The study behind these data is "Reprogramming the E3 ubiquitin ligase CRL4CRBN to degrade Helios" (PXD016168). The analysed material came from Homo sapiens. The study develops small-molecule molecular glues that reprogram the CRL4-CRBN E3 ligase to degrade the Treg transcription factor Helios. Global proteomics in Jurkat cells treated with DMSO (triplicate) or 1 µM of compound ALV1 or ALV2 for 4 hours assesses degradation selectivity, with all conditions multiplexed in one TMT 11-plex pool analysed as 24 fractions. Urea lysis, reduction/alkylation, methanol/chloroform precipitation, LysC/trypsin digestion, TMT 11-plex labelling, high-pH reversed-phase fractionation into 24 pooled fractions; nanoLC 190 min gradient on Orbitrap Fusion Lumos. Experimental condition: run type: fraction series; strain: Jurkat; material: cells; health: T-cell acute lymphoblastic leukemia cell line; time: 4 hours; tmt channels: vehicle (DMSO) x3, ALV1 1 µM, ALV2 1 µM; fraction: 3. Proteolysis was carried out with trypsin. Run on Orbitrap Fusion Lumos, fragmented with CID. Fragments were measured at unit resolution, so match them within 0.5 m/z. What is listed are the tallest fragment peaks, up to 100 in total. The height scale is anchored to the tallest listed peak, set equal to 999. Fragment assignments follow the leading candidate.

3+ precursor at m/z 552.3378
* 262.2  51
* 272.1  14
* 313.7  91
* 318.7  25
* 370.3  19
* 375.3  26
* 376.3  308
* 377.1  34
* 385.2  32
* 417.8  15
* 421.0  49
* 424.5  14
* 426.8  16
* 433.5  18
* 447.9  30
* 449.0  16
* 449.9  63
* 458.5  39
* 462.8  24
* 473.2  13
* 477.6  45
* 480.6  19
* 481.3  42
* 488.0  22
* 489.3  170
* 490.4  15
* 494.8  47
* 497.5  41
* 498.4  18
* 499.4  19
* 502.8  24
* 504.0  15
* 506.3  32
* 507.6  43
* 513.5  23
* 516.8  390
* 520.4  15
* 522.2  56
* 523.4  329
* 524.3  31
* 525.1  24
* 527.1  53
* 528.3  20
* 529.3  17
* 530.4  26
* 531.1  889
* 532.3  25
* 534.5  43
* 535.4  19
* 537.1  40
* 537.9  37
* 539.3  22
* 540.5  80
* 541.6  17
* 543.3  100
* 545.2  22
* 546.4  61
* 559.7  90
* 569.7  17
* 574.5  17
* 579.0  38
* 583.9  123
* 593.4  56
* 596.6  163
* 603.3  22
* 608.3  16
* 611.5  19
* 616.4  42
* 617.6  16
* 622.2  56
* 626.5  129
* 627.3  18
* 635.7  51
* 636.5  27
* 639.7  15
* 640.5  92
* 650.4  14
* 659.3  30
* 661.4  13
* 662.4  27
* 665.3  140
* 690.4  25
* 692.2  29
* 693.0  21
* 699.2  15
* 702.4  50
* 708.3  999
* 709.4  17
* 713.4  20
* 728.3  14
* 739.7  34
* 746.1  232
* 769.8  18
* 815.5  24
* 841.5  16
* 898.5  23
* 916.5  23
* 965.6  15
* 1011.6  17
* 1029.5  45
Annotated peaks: y1 (376.3) | y2 (489.3) | y3 (626.5) | y3^2 (313.7) | b3 (603.3) | b4 (702.4) | b5 (815.5) | b6 (916.5) | b7 (1029.5) | b8^2 (583.9) | y2 isotope (490.4) | y3 isotope (627.3)
Match: (+229.16)-M(+15.99)PEVITIHLK(+229.16)
Confidence: 0.99
Formula: C70[13C]8H133N15[15N]2O19S
Precursor mass error: +1.3 ppm
Explained intensity: 15%
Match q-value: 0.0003
Neutral mass: 1653.992 Da
Order not shown by the fragments: M1-E3